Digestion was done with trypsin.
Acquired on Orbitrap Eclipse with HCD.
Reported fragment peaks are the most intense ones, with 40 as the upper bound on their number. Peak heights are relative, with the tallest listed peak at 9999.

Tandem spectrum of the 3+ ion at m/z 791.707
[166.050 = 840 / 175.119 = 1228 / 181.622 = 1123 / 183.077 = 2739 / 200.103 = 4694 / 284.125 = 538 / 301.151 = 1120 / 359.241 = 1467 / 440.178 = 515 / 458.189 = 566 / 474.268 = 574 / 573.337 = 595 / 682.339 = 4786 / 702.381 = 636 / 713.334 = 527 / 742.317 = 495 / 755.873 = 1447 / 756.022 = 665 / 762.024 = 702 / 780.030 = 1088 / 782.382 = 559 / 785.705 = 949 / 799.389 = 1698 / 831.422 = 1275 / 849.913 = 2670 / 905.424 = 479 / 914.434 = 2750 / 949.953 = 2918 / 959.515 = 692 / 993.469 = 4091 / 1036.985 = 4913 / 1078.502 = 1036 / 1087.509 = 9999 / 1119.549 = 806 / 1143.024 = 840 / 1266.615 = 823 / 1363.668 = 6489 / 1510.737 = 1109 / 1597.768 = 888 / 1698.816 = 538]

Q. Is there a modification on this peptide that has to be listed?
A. The answer is yes: carbamidomethylation on C13.

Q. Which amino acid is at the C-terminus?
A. Arginine, R.

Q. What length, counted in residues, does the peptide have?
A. 21 residues long.

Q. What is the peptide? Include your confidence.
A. AQTSSAETSFPFC[+57.0215]KEEVDALR (prob. 0.99)

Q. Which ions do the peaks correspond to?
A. y1+ = 175.119, b2-NH3+ = 183.077, b2+ = 200.103, b3-NH3+ = 284.125, b3+ = 301.151, y3+ = 359.241, b5-NH3+ = 458.189, y4+ = 474.268, y5+ = 573.337, y11++ = 682.339, y6+ = 702.381, y12++ = 755.873, p-H2O+++ = 785.705, y13++ = 799.389, y7+ = 831.422, y14++ = 849.913, y15-H2O++ = 905.424, y15++ = 914.434, y16++ = 949.953, y8+ = 959.515, y17++ = 993.469, y18++ = 1036.985, y19-H2O++ = 1078.502, y19++ = 1087.509, y9+ = 1119.549, y20-NH3++ = 1143.024, y10+ = 1266.615, y11+ = 1363.668, y12+ = 1510.737, y13+ = 1597.768, y14+ = 1698.816

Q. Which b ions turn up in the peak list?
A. b2 and b3.

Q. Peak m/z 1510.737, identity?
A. Assignment for m/z 1510.737: y12+, i.e. the last 12 residues (FPFCKEEVDALR), charge 1+.

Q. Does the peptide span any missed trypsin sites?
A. 1 missed: after K14.